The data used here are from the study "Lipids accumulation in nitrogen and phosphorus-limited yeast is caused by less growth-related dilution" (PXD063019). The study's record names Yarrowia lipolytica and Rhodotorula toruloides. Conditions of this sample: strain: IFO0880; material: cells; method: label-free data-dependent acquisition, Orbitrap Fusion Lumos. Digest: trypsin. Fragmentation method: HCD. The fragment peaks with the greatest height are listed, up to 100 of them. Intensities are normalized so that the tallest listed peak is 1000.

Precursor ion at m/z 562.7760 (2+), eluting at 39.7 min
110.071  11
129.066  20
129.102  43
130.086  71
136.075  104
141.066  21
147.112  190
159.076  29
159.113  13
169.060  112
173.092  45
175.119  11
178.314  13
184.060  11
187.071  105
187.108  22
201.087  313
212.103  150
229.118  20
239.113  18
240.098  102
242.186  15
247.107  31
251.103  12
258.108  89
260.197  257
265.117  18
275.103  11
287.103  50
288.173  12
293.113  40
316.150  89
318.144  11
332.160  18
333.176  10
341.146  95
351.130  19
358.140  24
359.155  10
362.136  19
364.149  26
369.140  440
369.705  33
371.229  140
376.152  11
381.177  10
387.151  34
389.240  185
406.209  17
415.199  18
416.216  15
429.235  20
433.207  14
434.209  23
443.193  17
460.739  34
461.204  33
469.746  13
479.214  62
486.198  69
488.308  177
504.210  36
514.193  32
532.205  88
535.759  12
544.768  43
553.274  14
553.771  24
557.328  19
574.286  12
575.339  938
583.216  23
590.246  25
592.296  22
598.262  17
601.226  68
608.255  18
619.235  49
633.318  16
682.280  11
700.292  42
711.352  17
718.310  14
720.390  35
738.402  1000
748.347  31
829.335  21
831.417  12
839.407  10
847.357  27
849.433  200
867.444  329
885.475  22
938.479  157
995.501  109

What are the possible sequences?
EGAEYSVEIK, probability 99%

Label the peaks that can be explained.
y6+ = 738.40; y5+ = 575.34; b4-H2O+ = 369.14; y7+ = 867.44; internal AE = 201.09; y2+ = 260.20; y7-H2O+ = 849.43; y1+ = 147.11; y3+ = 389.24; y4+ = 488.31; y8+ = 938.48; y3-H2O+ = 371.23; b2-H2O+ = 169.06; y9+ = 995.50; b2+ = 187.07; Imm-Y = 136.08; b3-H2O+ = 240.10; b3+ = 258.11; internal SVE = 316.15; b5-H2O+ = 532.21; y1-NH3+ = 130.09; internal EYSV = 479.21; b6-H2O+ = 619.24; internal AE-CO = 173.09; y1-H2O+ = 129.10; internal EY = 293.11; y6-H2O+ = 720.39; y8-H2O++ = 460.74; b4+ = 387.15; y6++ = 369.71; a2+ = 159.08; internal AEY = 364.15; parent-H2O++ = 553.77; internal SV = 187.11; internal SVEI = 429.24; internal GA = 129.07; internal VE = 229.12; y5-H2O+ = 557.33; internal EY-CO = 265.12; y2-H2O+ = 242.19; b7-H2O+ = 718.31; y8++ = 469.75; internal SV-CO = 159.11; internal YS = 251.10; y5++ = 288.17; internal EY-H2O = 275.10; a4+ = 359.16

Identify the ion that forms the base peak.
m/z 738.402 is due to y6+, that is, the last 6 residues (YSVEIK), charge 1+.

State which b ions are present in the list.
b2, b3 and b4.